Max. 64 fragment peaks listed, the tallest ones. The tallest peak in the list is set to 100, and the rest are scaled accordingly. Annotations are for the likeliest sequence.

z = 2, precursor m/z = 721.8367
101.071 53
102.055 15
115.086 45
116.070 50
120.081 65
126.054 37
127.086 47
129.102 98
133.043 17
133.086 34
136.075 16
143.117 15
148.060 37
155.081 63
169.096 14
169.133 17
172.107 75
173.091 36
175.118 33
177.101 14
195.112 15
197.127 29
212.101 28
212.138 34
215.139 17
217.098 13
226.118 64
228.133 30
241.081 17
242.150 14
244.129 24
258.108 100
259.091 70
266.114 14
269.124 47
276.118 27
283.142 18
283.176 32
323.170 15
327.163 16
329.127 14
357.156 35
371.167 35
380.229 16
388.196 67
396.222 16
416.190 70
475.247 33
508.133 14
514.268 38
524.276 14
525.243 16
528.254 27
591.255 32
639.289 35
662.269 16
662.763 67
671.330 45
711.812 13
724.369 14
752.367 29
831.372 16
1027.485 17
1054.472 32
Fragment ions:
  148.060 y1
  276.118 y2
  671.330 y7
  831.372 y8
  1027.485 y10
  212.101 b3
  269.124 b4
  416.190 b5
  1054.472 b12
  258.108 y2-H2O
  259.091 y2-NH3
  388.196 a5
  226.118 int PAG
  228.133 int GGI
  329.127 int C(+57.02)PA
  357.156 int PVC(+57.02)
  396.222 int PAGGI
  524.276 int PAGGIQ
  525.243 int PVC(+57.02)PA
  101.071 immonium Q
  102.055 immonium E
  120.081 immonium F
  133.043 immonium C(cam)
Candidate: GGPGFPVC(+57.02)PAGGIQE (confidence 0.99)
Theoretical neutral mass: 1441.6660 Da | Share of listed intensity explained: 42% | Protein match: Keratin, type II cytoskeletal 4 (KRT4, P19013) | Position in protein: 97-111 | Order taken from the database: G1-P3, P6-V7, P9-G12

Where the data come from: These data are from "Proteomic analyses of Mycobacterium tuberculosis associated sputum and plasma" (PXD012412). The study's record names Mycobacterium tuberculosis and Homo sapiens. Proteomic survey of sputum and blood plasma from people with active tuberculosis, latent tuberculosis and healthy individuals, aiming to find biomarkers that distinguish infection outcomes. Sample details: extract: FASP tryptic digest. Proteolysis: trypsin. Which instrument and fragmentation? Q Exactive and HCD.